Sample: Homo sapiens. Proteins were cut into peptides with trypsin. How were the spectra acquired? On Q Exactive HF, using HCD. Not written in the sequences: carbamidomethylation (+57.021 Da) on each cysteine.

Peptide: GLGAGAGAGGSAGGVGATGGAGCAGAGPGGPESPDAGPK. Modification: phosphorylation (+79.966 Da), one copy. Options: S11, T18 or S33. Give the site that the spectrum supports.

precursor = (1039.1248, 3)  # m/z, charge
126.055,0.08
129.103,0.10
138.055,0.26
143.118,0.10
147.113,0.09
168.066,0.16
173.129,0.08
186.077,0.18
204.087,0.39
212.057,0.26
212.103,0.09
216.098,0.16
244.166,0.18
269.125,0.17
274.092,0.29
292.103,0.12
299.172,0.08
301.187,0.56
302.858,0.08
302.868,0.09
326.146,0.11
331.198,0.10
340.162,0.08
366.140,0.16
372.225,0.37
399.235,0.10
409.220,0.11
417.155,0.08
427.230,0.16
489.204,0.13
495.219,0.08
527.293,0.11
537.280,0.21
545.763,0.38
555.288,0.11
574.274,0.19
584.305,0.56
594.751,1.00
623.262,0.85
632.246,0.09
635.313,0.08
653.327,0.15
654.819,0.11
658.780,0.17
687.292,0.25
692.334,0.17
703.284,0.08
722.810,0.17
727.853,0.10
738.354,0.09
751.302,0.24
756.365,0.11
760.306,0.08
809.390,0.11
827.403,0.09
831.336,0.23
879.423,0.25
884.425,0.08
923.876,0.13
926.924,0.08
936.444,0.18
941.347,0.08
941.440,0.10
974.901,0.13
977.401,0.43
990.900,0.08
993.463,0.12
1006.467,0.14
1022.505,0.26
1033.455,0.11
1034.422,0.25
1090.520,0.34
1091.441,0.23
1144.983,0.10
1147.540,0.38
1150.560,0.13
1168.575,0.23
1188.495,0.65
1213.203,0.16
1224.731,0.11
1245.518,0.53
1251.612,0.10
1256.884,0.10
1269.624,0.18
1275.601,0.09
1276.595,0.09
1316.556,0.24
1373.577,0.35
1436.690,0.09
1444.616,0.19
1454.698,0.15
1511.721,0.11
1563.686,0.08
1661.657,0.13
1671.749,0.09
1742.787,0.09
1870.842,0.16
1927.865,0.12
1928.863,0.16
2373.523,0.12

Result: site S33, GLGAGAGAGGSAGGVGATGGAGCAGAGPGGPES(ph)PDAGPK. Ion(s) y12++ at 594.751, y13++ at 623.262 and y12 at 1188.495: match for S33, no match for T18. Checked against y12++ at 594.751, y13++ at 623.262 and y12 at 1188.495: S33 fits, no fit for S11.

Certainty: firm
Fragment assignments:
mz,ion
147.113,y1
244.166,y2
301.187,y3
372.225,y4
584.305,y6
751.302,y7
977.401,y9
489.204,y9++
1034.422,y10
1091.441,y11
1188.495,y12
594.751,y12++
1245.518,y13
623.262,y13++
1316.556,y14
658.780,y14++
1373.577,y15
687.292,y15++
1444.616,y16
722.810,y16++
1661.657,y18
831.336,y18++
923.876,y21++
1144.983,y27++
299.172,b4
427.230,b6
555.288,b8
756.365,b11
827.403,b12
884.425,b13
941.440,b14
1168.575,b17
1269.624,b18
1454.698,b21
1511.721,b22
1671.749,b23
1742.787,b24
1870.842,b26
1927.865,b27
129.103,y1-H2O
653.327,y7-H3PO4
879.423,y9-H3PO4
936.444,y10-H3PO4
993.463,y11-H3PO4
1090.520,y12-H3PO4
545.763,y12-H3PO4++
1147.540,y13-H3PO4
574.274,y13-H3PO4++
1275.601,y15-H3PO4
1563.686,y18-H3PO4
409.220,b6-H2O
537.280,b8-H2O
738.354,b11-H2O
809.390,b12-H2O
1022.505,b15-H2O
1150.560,b17-H2O
1251.612,b18-H2O
1436.690,b21-H2O
143.118,a2
399.235,a6
527.293,a8
1006.467,precursor-H3PO4+++
1033.455,precursor-NH3+++
212.103,int GPG
216.098,int GSA
269.125,int GPGG
1276.595,y15-H3PO4 isotope
1928.863,b27 isotope